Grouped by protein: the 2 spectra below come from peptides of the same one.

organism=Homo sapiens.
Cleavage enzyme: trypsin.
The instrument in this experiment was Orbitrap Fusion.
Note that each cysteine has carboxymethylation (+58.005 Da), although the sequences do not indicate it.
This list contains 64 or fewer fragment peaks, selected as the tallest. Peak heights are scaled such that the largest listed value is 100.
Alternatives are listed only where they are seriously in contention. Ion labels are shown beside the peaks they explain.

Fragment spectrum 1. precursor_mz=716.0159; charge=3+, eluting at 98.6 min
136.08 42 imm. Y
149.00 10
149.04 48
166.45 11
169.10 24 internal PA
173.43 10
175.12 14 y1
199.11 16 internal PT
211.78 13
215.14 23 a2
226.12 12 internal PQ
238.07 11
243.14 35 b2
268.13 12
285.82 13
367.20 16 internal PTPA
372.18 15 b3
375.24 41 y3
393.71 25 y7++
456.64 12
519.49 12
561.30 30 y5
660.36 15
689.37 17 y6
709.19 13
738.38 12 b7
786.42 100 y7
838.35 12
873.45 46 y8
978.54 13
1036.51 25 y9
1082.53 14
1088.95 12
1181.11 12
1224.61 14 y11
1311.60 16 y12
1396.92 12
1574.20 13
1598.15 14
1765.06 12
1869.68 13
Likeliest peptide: LEEPTPAPSTSYSPQADSLR
Probability correct: 0.99
Not ruled out: none

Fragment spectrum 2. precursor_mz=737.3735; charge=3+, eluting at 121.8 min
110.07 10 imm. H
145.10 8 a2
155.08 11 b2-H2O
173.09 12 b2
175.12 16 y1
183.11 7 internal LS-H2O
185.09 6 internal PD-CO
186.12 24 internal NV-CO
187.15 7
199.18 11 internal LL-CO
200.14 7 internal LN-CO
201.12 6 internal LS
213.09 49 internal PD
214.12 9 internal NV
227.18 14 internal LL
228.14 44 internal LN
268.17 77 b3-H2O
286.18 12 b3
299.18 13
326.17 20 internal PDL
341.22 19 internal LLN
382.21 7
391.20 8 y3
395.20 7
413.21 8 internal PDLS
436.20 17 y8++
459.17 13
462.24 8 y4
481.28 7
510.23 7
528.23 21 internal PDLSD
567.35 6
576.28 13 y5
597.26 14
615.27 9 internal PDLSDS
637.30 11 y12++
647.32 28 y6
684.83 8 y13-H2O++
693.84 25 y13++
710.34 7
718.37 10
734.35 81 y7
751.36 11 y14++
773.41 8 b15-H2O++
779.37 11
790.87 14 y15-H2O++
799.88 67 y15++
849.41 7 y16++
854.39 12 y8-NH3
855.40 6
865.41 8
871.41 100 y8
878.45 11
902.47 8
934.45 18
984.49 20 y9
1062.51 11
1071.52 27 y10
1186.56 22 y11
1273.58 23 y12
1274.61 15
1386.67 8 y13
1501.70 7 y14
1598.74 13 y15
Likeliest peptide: ATLLNVPDLSDSIHSANASER
Probability correct: 0.99
Not ruled out: none

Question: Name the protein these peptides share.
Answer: Tight junction protein 1 (TJP1, Q07157).